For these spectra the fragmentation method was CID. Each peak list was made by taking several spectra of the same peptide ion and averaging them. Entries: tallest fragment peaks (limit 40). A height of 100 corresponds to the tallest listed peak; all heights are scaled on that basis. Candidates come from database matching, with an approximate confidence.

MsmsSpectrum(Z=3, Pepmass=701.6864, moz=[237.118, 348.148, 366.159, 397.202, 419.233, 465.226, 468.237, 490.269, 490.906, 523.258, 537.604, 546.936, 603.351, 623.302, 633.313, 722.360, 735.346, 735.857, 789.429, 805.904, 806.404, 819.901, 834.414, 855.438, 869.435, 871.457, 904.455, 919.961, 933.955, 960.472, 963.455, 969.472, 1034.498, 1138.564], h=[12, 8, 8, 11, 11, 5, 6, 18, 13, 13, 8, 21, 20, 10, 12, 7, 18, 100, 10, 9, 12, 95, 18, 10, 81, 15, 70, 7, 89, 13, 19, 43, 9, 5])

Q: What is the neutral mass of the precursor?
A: The calculation (m/z − 1.00728) × 3 returns 2102.037 Da.

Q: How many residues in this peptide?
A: 19 residues.

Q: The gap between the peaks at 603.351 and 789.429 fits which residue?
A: With a residue mass of 186.079, tryptophan (W) matches the gap of 186.078.

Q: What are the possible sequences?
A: PIAHAIWDPHFGQPAVEAF
Conf.: near certain
Could also be: none in contention

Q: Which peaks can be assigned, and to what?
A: [(237.118, "y2"), (348.148, "y3-18"), (366.159, "y3"), (397.202, "PAVE internal"), (419.233, "b4"), (465.226, "y4"), (468.237, "PAVEA internal"), (490.269, "b5"), (603.351, "b6"), (633.313, "y6"), (735.857, "b13^2"), (789.429, "b7"), (819.901, "b15^2"), (869.435, "b16^2"), (904.455, "b8"), (933.955, "b17^2"), (960.472, "b18-18^2"), (969.472, "b18^2"), (1138.564, "b10")]

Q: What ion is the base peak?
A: The signal at m/z 735.857 is annotated b13^2: the first 13 residues (PIAHAIWDPHFGQ), charge 2+.

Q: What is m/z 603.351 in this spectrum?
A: The peak at m/z 603.351 is assigned to b6, which represents the first 6 residues (PIAHAI), charge 1+.

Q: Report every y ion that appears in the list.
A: y2, y3, y4 and y6.